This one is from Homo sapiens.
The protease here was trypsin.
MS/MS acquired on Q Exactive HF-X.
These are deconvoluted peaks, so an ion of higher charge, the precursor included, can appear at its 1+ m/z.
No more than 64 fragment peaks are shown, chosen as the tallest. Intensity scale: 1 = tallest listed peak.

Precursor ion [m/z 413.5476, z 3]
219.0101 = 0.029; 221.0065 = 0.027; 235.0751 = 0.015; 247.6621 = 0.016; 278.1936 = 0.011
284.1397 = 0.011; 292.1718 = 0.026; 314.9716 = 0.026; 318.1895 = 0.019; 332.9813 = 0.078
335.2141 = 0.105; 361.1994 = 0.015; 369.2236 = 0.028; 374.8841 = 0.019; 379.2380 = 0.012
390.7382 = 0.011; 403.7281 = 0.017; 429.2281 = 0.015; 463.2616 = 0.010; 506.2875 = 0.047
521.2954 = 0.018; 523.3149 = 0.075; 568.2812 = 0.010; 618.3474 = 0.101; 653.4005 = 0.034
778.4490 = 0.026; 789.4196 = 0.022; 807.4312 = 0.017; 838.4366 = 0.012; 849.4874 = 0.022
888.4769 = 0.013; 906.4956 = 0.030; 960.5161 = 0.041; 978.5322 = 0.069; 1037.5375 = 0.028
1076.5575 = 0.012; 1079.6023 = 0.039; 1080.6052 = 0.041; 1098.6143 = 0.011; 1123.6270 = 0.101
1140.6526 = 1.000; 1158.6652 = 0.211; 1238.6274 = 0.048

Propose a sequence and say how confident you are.
1) R(+6.02)ES(+79.97)R(+6.02)PWPGR(+6.02) (prob. 99%)

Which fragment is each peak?
292.1718 is b2; 318.1895 is y3-NH3; 335.2141 is y3; 390.7382 is y6++; 403.7281 is b6-H3PO4++; 521.2954 is y4; 523.3149 is b4-H3PO4; 618.3474 is y5; 849.4874 is y7-H3PO4; 960.5161 is b8-H3PO4; 978.5322 is y8-H3PO4; 1238.6274 is precursor

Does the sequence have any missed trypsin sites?
None.

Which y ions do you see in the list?
y3, y4, y5 and y6.

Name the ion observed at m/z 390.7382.
m/z 390.7382 is labelled y6++, which refers to the last 6 residues (RPWPGR), charge 2+.